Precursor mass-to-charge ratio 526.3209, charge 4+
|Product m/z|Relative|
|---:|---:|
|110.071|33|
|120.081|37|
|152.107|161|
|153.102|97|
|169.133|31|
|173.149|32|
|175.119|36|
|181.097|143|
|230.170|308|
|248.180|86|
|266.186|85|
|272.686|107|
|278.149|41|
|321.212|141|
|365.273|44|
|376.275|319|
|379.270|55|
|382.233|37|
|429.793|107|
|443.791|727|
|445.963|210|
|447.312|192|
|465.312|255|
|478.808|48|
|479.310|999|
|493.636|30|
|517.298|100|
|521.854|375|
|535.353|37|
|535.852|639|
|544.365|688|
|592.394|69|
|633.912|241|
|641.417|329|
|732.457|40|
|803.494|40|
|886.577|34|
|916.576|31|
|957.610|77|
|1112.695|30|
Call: [+229.1629]-GK[+229.1629]LEAIIT[+79.9663]PPPAK[+229.1629]
How sure: firm
Other possibilities: none in contention
Elemental formula: C86[13C]12H168N18[15N]3O26P | Theoretical neutral mass: 2101.2521 Da | Precursor error: +1.2 ppm | Share of listed intensity explained: 69% | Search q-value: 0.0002 | From protein: Core histone macro-H2A.1 (MACROH2A1, O75367) | Organism: Homo sapiens | Order not shown by the fragments: G1-L3, T8-P9
Peak assignments:
376.275 → y1 +K[+229.1629]
447.312 → y2 +A
544.365 → y3 +P
272.686 → y3++
641.417 → y4 +P
321.212 → y4++
379.270 → b3++ +[+229.1629]-GK[+229.1629]L
886.577 → b4 +E
443.791 → b4++
957.610 → b5 +A
479.310 → b5++
535.852 → b6++ +I
592.394 → b7++ +I
633.912 → b8-H3PO4++
230.170 → tag ion

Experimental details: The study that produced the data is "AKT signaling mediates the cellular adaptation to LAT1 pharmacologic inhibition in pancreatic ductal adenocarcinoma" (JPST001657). The biological material was derived from Homo sapiens. The proteins were cleaved with trypsin. The mass spectrometer was Q Exactive.